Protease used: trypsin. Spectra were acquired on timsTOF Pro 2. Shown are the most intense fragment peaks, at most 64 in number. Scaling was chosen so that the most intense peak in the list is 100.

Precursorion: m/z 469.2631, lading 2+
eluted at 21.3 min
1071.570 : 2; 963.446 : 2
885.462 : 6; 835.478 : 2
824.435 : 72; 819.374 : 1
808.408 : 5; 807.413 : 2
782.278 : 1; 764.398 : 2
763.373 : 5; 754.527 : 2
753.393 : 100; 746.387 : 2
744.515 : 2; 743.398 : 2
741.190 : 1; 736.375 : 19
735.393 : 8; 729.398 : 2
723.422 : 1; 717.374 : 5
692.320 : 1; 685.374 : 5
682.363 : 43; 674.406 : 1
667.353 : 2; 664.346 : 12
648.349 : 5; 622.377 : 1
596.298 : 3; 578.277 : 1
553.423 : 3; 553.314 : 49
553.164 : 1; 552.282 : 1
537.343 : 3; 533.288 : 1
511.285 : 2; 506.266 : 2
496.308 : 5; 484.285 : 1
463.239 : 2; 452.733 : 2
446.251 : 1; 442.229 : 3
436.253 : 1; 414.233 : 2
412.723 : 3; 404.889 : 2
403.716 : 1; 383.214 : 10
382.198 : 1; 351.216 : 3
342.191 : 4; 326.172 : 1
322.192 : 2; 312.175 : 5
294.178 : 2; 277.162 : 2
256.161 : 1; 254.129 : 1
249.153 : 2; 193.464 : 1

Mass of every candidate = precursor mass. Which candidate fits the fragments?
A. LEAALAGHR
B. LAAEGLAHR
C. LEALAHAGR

Best fit: B
How many b and y ions does each candidate match? 5 for A, 11 for B and 2 for C.

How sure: 0.99
Peak labels:
y2 312.175
y3 383.214
y4 496.308
y5 553.314
y5(2+) 277.162
y6 682.363
y7 753.393
y8 824.435
y8(2+) 412.723
b3 256.161
b5 442.229
y6-H2O 664.346
y7-H2O 735.393
y7-NH3 736.375
y8-NH3 807.413
y8-H2O(2+) 403.716
a5 414.233